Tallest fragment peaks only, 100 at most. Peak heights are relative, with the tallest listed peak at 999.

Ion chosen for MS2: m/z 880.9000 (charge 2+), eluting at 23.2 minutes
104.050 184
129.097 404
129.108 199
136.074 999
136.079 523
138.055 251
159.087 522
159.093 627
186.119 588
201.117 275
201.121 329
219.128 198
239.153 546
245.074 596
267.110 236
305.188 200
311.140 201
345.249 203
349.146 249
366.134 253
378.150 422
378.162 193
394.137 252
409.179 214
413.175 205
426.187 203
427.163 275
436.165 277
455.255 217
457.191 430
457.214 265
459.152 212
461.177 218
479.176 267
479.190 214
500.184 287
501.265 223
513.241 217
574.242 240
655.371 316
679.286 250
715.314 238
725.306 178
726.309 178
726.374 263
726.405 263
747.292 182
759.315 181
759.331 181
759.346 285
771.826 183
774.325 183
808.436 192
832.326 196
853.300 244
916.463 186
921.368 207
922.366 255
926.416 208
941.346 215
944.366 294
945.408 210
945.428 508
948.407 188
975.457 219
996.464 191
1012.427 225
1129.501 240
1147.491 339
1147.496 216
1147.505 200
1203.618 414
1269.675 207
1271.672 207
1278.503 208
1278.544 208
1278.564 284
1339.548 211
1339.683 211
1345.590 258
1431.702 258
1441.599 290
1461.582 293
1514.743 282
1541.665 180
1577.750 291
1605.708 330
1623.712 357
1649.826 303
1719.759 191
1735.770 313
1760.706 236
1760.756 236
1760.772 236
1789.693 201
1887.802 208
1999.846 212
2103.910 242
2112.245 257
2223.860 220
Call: GKSEVEEWSDMYTVT (secure)
Modifications: none | Molecular formula: C76H113N17O29S | Calculated mass: 1759.7611 Da | Precursor error: +13.8 ppm | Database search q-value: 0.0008 | Protein match: Cell adhesion molecule 1 (CADM1, Q9BY67) | Protein positions: 188-202 | Protein's organism: Homo sapiens | Measured neutral mass: 1759.785 Da | Order taken from the database: G1-K2, S3-V5, S9-D10, V14-T15
Identified fragments:
immonium M	104.050
immonium Y	136.074
immonium W	159.093
b2+	186.119
y2-H2O+	201.121
y2+	219.128
b5+	501.265
b10++	574.242
b7+	759.346
b13++	771.826
b8+	945.428
b10-H2O+	1129.501
b10+	1147.491
b11+	1278.544
b12+	1441.599
b14-H2O+	1623.712
parent+	1760.756

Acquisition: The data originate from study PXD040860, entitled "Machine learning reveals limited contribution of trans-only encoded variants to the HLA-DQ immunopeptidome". The analysed material came from Homo sapiens. Sample details: run type: fraction series; strain: IHW09061; material: HLA-homozygous B lymphoblastoid cells; medium: RPMI with 15% fetal bovine serum and sodium pyruvate; extract: HLA-DQ-bound peptides (SPVL3 antibody affinity eluate); fraction: RP-HPLC fraction 22. The workflow contained no protease digestion step. Instrument for these spectra: TripleTOF 5600.